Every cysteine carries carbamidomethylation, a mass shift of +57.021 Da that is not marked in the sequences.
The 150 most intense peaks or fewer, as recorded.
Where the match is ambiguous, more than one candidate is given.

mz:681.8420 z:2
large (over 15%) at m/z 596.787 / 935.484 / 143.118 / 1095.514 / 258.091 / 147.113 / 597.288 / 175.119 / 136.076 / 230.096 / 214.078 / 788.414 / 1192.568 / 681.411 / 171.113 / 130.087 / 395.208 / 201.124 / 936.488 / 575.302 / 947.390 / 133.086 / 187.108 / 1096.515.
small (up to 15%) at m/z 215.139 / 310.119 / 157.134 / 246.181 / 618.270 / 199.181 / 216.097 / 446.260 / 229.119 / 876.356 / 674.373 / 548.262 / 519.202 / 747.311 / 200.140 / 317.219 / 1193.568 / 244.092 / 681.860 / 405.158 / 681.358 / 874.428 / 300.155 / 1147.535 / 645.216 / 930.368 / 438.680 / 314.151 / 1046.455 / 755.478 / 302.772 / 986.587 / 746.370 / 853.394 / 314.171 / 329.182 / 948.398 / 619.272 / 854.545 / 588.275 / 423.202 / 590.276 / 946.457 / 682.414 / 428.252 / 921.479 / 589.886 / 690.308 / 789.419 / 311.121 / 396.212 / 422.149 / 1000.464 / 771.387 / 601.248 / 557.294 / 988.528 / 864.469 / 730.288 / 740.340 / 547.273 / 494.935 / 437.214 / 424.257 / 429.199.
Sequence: GIPCFNVEEAVK - 99%
Modifications: only the fixed ones | Calculated monoisotopic mass: 1361.6649 Da | Cleavages seen: 10 of 11 | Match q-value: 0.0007
Explained peaks:
130.09: y1-NH3
143.12: a2
147.11: y1
171.11: b2
201.12: int VE-CO
229.12: int VE
230.10: int PC-CO
246.18: y2
258.09: int PC
300.16: int EAV
317.22: y3
405.16: int PCF
422.15: int CFN
428.25: y4-H2O
429.20: int VEEA
446.26: y4
519.20: int PCFN
548.26: y9(2+)
557.29: y5-H2O
575.30: y5
588.28: y10-NH3(2+)
596.79: y10(2+)
597.29: y10(2+)+i
618.27: int PCFNV
619.27: int PCFNV+i
674.37: y6
747.31: int PCFNVE
771.39: y7-NH3
788.41: y7
789.42: y7+i
935.48: y8
936.49: y8+i
1046.46: b9
1095.51: y9
1096.52: y9+i
1192.57: y10
1193.57: y10+i

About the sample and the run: Protein digestion was performed with trypsin. Instrument = Q Exactive.